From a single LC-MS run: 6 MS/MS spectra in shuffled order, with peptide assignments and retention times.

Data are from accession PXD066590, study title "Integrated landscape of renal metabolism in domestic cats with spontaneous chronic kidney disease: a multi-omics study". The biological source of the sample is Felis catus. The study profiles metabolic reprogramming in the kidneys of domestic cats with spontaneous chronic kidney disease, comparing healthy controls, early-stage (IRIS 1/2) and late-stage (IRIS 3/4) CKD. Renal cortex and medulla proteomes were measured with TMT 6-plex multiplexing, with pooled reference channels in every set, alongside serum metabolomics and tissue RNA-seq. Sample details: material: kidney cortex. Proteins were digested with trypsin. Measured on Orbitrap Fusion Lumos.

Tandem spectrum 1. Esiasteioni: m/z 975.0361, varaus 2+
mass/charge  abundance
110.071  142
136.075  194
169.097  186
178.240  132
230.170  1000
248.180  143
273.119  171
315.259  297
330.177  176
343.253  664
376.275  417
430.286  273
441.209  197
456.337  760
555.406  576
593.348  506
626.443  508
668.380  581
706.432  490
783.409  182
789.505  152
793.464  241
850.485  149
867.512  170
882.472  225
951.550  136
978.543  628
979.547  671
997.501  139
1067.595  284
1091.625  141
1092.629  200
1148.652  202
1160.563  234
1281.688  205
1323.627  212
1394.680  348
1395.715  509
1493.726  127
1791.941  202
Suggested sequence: (tmt)-LLVAYYDVDYEK(tmt)
Est. probability: 99%
Other contenders: nothing close
Interpreted peaks:
* 136.08 = immonium Y
* 230.17 = tag ion
* 315.26 = a1
* 343.25 = b1
* 376.28 = y1
* 456.34 = b2
* 555.41 = b3
* 626.44 = b4
* 668.38 = y3
* 783.41 = y4
* 789.51 = b5
* 882.47 = y5
* 997.50 = y6
* 1067.60 = b7
* 1148.65 = b8-18
* 1160.56 = y7
* 1281.69 = b9
* 1323.63 = y8
* 1493.73 = y10
RT: 141.6 min

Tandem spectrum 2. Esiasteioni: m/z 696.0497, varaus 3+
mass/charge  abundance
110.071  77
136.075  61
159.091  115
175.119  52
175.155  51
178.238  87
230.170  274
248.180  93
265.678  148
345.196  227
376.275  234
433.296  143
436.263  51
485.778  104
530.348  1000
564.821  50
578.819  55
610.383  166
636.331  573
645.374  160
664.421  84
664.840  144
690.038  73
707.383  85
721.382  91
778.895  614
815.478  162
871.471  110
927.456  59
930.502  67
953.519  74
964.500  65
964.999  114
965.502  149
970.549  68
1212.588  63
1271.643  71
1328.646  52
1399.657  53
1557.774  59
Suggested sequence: (tmt)-N(deam)RPTSIAWDGLDPGK(tmt)
Est. probability: 99%
Other contenders: nothing close
Interpreted peaks:
* 159.09 = immonium W
* 230.17 = tag ion
* 265.68 = y3^2
* 345.20 = b1
* 376.28 = y1
* 433.30 = y2
* 485.78 = b7^2
* 530.35 = y3
* 578.82 = b8^2
* 636.33 = b9^2
* 645.37 = y4
* 664.84 = b10^2
* 690.04 = p-18^3
* 721.38 = b11^2
* 778.90 = b12^2
* 815.48 = y6
* 871.47 = y14^2
* 930.50 = y7
* 953.52 = b7-17
* 970.55 = b7
* 1271.64 = b9
RT: 103.3 min

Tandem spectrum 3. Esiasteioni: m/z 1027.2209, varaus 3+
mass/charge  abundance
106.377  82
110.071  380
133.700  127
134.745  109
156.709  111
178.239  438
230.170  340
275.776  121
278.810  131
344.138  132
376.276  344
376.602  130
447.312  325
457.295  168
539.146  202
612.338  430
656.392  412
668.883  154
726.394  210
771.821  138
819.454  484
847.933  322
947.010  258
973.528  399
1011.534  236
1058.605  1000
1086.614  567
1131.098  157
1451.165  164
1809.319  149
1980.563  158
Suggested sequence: (tmt)-VQAQYPGIHIN(deam)NEVVEPSGEQIAK(tmt)
Est. probability: 95%
Other contenders: nothing close
Interpreted peaks:
* 110.07 = immonium H
* 230.17 = tag ion
* 376.28 = y1
* 447.31 = y2
* 457.30 = b2
* 612.34 = b9^2
* 656.39 = b4
* 668.88 = b10^2
* 726.39 = b11^2
* 819.45 = b5
* 847.93 = b13^2
* 947.01 = b15^2
* 973.53 = b7
* 1011.53 = b16^2
* 1058.61 = y8
* 1086.61 = b8
* 1131.10 = y19^2
RT: 113.5 min

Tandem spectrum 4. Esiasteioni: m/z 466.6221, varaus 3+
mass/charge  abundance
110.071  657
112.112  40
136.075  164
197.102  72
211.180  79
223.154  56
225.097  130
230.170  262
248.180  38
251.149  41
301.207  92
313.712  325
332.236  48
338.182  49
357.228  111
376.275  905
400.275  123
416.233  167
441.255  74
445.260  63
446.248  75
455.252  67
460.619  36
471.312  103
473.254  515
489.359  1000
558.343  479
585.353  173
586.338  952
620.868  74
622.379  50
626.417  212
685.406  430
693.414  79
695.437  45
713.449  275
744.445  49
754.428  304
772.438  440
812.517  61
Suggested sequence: (tmt)-ADGIVSHLK(tmt)
Est. probability: 99%
Other contenders: nothing close
Interpreted peaks:
* 110.07 = immonium H
* 197.10 = int SH-28
* 223.15 = int HL-28
* 225.10 = int SH
* 230.17 = tag ion
* 251.15 = int HL
* 301.21 = b1
* 313.71 = y3^2
* 338.18 = int SHL
* 357.23 = y4^2
* 376.28 = y1
* 416.23 = b2
* 445.26 = a3
* 446.25 = b7-18^2
* 455.25 = b7^2
* 460.62 = p-18^3
* 473.25 = b3
* 489.36 = y2
* 558.34 = a4
* 586.34 = b4
* 626.42 = y3
* 685.41 = b5
* 695.44 = y4-18
* 713.45 = y4
* 744.45 = a6
* 754.43 = b6-18
* 772.44 = b6
* 812.52 = y5
RT: 51.4 min

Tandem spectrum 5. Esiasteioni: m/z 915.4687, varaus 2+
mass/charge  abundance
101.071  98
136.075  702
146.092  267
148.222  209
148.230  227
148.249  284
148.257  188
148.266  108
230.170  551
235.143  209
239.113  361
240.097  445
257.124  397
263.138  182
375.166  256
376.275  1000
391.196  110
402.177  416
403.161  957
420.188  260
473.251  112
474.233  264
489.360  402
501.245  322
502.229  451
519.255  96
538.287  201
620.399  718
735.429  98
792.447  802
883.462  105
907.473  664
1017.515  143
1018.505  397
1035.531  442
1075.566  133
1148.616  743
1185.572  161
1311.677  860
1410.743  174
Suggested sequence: QQYVYLQDGDMIK(tmt)
Est. probability: 99%
Other contenders: nothing close
Interpreted peaks:
* 101.07 = a1
* 136.08 = immonium Y
* 230.17 = tag ion
* 235.14 = int YV-28
* 239.11 = b2-18
* 240.10 = b2-17
* 257.12 = b2
* 263.14 = int YV
* 376.28 = y1
* 391.20 = int QYV
* 402.18 = b3-18
* 403.16 = b3-17
* 420.19 = b3
* 489.36 = y2
* 501.25 = b4-18
* 502.23 = b4-17
* 519.26 = b4
* 620.40 = y3
* 735.43 = y4
* 792.45 = y5
* 907.47 = y6
* 1017.52 = y7-18
* 1018.51 = y7-17
* 1035.53 = y7
* 1148.62 = y8
* 1311.68 = y9
* 1410.74 = y10
RT: 101.8 min

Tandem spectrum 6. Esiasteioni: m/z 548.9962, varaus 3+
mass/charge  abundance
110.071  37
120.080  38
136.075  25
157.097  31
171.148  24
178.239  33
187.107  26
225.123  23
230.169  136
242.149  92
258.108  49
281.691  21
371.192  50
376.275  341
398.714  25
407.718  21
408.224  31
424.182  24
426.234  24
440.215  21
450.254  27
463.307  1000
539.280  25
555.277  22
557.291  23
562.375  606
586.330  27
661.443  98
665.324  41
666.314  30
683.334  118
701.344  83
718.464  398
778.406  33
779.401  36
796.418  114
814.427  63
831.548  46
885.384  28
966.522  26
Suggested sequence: IQESVGSIIGVVSK(tmt)
Est. probability: 99%
Other contenders: nothing close
Interpreted peaks:
* 157.10 = int VG
* 187.11 = int SV
* 225.12 = b2-17
* 230.17 = tag ion
* 242.15 = b2
* 258.11 = int QE
* 281.69 = y3^2
* 371.19 = b3
* 376.28 = y1
* 440.22 = b4-18
* 463.31 = y2
* 539.28 = b5-18
* 557.29 = b5
* 562.38 = y3
* 661.44 = y4
* 683.33 = b7-18
* 701.34 = b7
* 718.46 = y5
* 796.42 = b8-18
* 814.43 = b8
* 831.55 = y6
* 966.52 = b10-18
RT: 118.4 min